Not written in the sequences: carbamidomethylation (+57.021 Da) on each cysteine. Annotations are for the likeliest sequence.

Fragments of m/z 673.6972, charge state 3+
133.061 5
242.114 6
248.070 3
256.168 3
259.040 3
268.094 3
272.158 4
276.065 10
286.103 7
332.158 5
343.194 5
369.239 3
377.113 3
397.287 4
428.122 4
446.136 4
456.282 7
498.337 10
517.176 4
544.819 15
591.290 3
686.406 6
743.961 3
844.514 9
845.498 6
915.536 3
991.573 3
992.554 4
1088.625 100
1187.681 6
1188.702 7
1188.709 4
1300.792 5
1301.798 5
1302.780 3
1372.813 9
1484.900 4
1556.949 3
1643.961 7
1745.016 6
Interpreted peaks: 498.337 = y4, 844.514 = y7, 991.573 = y8, 1088.625 = y9, 544.819 = y9++, 1187.681 = y10, 1300.792 = y11, 686.406 = y12++, 1484.900 = y13, 276.065 = b2, 377.113 = b3, 446.136 = b4-H2O, 517.176 = b5-H2O, 248.070 = a2, 272.158 = internal SAL, 332.158 = internal PFS, 1301.798 = y11 iso1
Assignment: DCTSALALVPFSMKPLLR
Match confidence: 99%
Modified residues: only the fixed ones
Formula: C90H151N23O25S2
Monoisotopic mass: 2018.0693 Da
Explained intensity: 64%
Bond coverage: 10 of 17
From protein: Mitochondrial import receptor subunit TOM34 (TOMM34, A0A4X1TUC1)
Neutral mass: 2018.070 Da

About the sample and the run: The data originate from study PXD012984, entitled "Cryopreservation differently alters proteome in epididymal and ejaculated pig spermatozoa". organism=Sus scrofa domesticus. Digested with trypsin. Recorded on TripleTOF 5600.